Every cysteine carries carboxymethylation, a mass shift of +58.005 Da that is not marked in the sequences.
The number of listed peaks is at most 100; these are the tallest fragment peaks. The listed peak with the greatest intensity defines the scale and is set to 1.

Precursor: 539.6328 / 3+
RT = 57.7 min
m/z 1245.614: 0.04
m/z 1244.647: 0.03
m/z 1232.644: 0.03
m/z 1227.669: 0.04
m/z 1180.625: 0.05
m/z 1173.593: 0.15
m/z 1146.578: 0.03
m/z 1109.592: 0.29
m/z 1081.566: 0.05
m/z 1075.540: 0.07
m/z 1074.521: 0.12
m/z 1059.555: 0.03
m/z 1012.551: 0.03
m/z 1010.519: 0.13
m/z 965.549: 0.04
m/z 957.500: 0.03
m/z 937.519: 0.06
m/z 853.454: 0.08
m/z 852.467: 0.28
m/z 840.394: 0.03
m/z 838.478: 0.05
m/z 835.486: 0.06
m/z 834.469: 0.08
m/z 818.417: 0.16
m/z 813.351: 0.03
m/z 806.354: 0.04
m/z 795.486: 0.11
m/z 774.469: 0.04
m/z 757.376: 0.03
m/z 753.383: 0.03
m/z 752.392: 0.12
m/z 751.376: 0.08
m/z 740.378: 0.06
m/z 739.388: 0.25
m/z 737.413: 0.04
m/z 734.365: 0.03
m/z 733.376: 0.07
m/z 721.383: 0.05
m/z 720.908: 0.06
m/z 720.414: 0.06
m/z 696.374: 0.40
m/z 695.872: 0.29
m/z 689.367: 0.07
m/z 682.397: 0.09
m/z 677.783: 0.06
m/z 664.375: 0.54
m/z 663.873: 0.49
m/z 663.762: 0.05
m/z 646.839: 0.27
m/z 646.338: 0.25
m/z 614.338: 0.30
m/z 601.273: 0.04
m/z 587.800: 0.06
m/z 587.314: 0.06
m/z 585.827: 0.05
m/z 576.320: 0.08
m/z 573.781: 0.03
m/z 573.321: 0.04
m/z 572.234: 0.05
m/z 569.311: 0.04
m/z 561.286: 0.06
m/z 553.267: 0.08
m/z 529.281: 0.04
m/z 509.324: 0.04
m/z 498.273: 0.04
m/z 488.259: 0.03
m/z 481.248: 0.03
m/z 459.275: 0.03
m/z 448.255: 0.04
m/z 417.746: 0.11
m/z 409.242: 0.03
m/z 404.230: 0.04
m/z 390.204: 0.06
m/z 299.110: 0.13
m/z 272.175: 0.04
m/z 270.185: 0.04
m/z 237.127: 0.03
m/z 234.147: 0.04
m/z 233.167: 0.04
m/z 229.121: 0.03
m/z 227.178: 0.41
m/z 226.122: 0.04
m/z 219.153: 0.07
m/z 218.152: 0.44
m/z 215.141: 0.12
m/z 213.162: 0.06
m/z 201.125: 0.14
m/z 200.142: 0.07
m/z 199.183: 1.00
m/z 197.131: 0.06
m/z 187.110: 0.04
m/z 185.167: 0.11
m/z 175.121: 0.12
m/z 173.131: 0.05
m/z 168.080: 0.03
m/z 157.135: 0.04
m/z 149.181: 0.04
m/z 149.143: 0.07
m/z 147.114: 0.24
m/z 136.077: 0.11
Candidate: LIVGLM[Oxidation]RPPAYGDAK (confidence 0.99)
Mods: oxidation on M6
Formula: C73H121N19O20S
Order taken from the database: G4-L5, M6-R7, P8-A10, G12-D13
What each peak is:
| m/z | ion |
|---|---|
| 136.077 | immonium Y |
| 147.114 | y1 |
| 199.183 | a2 |
| 200.142 | y2-H2O |
| 201.125 | y2-NH3 |
| 218.152 | y2 |
| 227.178 | b2 |
| 270.185 | int. IVG |
| 390.204 | y4 |
| 529.281 | y10-CH4SO²⁺ |
| 553.267 | y5 |
| 561.286 | y10²⁺ |
| 614.338 | y12-CH4SO²⁺ |
| 646.338 | y12²⁺ |
| 646.839 | y12²⁺ 13C |
| 663.873 | y13-CH4SO²⁺ |
| 664.375 | y13-CH4SO²⁺ 13C |
| 695.872 | y13²⁺ |
| 696.374 | y13²⁺ 13C |
| 720.414 | y14-CH4SO²⁺ |
| 752.392 | y14²⁺ |
| 818.417 | y8 |
| 957.500 | y9-NH3 |
| 1227.669 | y12-CH4SO |

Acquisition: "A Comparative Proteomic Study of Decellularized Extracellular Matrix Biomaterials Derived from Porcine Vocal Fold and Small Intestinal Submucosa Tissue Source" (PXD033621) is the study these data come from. The sample was sourced from Sus scrofa. Experimental condition: material: small intestinal submucosa; treatment: decellularized (commercial). The protease used was trypsin. MS instrument: Orbitrap Fusion.